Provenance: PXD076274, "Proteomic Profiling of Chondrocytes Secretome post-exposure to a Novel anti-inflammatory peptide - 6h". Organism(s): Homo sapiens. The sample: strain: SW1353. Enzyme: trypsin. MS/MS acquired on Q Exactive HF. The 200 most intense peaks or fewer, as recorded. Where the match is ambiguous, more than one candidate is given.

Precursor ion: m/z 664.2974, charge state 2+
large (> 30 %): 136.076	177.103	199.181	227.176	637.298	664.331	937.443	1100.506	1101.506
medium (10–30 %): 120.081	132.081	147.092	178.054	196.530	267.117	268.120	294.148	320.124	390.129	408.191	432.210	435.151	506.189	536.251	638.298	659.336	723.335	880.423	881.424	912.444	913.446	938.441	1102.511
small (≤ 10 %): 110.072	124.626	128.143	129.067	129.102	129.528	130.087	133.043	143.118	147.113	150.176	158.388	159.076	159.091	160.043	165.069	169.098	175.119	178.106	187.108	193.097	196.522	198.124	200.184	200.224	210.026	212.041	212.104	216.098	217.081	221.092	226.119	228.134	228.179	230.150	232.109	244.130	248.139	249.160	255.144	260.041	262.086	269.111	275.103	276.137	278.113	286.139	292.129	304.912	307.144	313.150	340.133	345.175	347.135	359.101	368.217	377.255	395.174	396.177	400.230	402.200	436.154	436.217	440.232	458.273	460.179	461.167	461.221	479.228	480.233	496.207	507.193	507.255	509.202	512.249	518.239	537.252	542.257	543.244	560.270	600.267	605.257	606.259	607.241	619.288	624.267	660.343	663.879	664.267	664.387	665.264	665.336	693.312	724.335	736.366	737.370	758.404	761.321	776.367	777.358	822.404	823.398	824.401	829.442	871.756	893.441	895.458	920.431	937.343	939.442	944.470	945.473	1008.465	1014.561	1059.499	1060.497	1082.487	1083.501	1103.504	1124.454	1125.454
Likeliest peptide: [Carbamidomethyl]-FDDAVVQSDM[Oxidation]K, favoured, 75%
Precursor neutral mass: 1326.580 Da
Fragment assignments:
- Imm-F, 120.081
- y1-H2O, 129.102
- y1-NH3, 130.087
- y1, 147.113
- a1, 177.103
- a1 isotope, 178.106
- y2-CH4SO, 230.150
- y2-H2O, 276.137
- internal DAV, 286.139
- a2, 292.129
- y2, 294.148
- b2, 320.124
- y3-CH4SO, 345.175
- y4-CH4SO, 432.210
- b3, 435.151
- b3 isotope, 436.154
- y4, 496.207
- b4, 506.189
- b4 isotope, 507.193
- y5-CH4SO, 560.270
- b5, 605.257
- y5-H2O, 606.259
- y5-NH3, 607.241
- y5, 624.267
- y6-CH4SO, 659.336
- y6-CH4SO isotope, 660.343
- y6, 723.335
- y6 isotope, 724.335
- y7-CH4SO, 758.404
- y7, 822.404
- y8-CH4SO, 829.442
- y8, 893.441
- y9-CH4SO, 944.470
- y9-CH4SO isotope, 945.473
- y9, 1008.465
- y10-CH4SO, 1059.499
- y10-CH4SO isotope, 1060.497